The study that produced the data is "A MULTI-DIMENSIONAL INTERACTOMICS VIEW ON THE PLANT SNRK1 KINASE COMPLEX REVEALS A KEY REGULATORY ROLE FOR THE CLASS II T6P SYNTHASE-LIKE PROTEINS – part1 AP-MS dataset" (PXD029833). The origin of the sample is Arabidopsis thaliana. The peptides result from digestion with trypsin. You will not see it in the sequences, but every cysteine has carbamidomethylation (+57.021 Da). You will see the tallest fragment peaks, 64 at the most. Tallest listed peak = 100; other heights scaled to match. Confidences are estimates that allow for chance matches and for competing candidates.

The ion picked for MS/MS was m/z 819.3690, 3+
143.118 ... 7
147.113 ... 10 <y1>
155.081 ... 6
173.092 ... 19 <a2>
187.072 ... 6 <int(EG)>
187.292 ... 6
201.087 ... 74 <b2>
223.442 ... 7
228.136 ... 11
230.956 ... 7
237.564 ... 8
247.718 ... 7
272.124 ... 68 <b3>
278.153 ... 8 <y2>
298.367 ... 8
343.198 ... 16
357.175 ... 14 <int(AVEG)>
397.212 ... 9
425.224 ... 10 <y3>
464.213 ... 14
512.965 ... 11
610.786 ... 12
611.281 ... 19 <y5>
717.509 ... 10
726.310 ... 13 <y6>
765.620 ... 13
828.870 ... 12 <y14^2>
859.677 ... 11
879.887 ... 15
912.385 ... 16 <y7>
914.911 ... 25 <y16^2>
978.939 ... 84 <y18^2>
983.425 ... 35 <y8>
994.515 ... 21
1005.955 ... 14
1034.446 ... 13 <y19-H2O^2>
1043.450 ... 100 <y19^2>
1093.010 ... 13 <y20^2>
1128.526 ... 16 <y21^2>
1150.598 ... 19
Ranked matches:
  AEAVEGAATSDDDLKAWDADFMK [very high, 99%]
Elemental formula: C105H158N26O40S
Mass error: +0.1 ppm
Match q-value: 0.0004
Protein match: SKP1-like protein 1A (SKP1A, Q39255)
Position in protein: 70-92
Protein's organism: Arabidopsis thaliana
Neutral mass: 2455.085 Da
Residues whose order the peaks leave open: A1-E2, G6-A7, A8-T9, S10-K15, A19-D20